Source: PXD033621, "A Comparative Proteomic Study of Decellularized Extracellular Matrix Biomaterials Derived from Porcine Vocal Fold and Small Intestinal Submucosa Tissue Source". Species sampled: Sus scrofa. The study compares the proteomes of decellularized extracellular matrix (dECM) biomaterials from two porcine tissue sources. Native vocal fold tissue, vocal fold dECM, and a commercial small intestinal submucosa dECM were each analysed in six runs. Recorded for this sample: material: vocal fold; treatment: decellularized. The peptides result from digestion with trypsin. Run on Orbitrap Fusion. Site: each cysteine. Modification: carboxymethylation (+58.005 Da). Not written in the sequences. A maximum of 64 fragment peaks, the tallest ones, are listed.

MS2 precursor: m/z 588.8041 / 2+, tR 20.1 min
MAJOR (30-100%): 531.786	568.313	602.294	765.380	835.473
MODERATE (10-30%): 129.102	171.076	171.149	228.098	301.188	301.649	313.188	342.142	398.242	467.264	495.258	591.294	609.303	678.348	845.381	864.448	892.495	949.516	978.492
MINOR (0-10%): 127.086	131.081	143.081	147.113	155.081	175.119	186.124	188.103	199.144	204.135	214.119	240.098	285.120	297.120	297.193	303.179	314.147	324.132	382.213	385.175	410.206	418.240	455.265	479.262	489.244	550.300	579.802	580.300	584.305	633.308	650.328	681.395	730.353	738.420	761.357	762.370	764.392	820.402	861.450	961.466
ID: GGP[+15.9949]GGPGLP[+15.9949]GPPGK 90%
Modified residues: oxidation on P3 and oxidation on P9 | Elemental formula: C51H81N15O17 | Theoretical neutral mass: 1175.5935 Da | Bonds covered: 12 of 13 | Protein match: Collagen type III alpha 1 chain (COL3A1, A0A8D2BLC3) | Position in protein: 603-616 | Protein's organism: Sus scrofa | Measured neutral mass: 1175.594 Da | Residues whose order the peaks leave open: none
Assigned peaks: y(6) 568.313; y(9) 835.473; y(12)++ 531.786; y(4) 398.242; b(5) 342.142; b(8)-H2O 591.294; y(10) 892.495; int GP[+15.9949] 171.076; int P[+15.9949]GGPGL 495.258; y(3) 301.188; y(11) 949.516; b(8) 609.303; b(3) 228.098; y(1)-H2O 129.102; b(4) 285.120; y(2)-H2O 186.124; y(9)++ 418.240; y(8) 738.420; prec-NH3++ 580.300; prec-H2O++ 579.802; int GP 155.081; y(2) 204.135; int GP-CO 127.086; y(5) 455.265; y(1) 147.113; int GP[+15.9949]-CO 143.081; y(7) 681.395; a(5) 314.147; b(10)-H2O 761.357; b(5)-H2O 324.132